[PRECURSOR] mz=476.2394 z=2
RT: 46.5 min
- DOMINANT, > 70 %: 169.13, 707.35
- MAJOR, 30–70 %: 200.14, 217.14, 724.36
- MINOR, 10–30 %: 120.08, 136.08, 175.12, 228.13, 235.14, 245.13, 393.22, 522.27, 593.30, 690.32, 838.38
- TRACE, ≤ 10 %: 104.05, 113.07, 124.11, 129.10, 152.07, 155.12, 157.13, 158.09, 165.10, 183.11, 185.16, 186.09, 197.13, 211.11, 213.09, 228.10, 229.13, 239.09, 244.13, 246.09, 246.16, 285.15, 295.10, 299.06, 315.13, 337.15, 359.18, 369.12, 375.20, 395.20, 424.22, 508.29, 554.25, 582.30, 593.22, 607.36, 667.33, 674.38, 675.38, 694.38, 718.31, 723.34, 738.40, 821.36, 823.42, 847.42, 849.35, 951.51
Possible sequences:
#1 LMNAEFAR 99%
Theoretical neutral mass: 950.4644 Da
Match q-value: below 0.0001
Source protein: Ricin B lectin domain-containing protein (AXG93_4079s1000, A0A176VUP4)
Species: Marchantia polymorpha
Neutral mass: 950.464 Da
Peak identities: 104.05 immonium M | 120.08 immonium F | 158.09 y1-NH3 | 175.12 y1 | 186.09 internal-NA | 217.14 a2 | 229.13 y2-NH3 | 245.13 b2 | 246.09 internal-MN | 246.16 y2 | 315.13 internal-NAE | 359.18 b3 | 393.22 y3 | 522.27 y4 | 593.30 y5 | 690.32 y6-NH3 | 707.35 y6 | 821.36 y7-NH3 | 838.38 y7

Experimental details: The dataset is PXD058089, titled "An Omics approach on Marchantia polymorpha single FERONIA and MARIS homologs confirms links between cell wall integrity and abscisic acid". The material is from Marchantia polymorpha. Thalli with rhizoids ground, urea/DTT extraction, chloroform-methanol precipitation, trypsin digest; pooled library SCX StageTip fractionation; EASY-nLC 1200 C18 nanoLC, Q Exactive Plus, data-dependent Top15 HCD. Protease used: trypsin. Run on Q Exactive Plus, fragmented with HCD.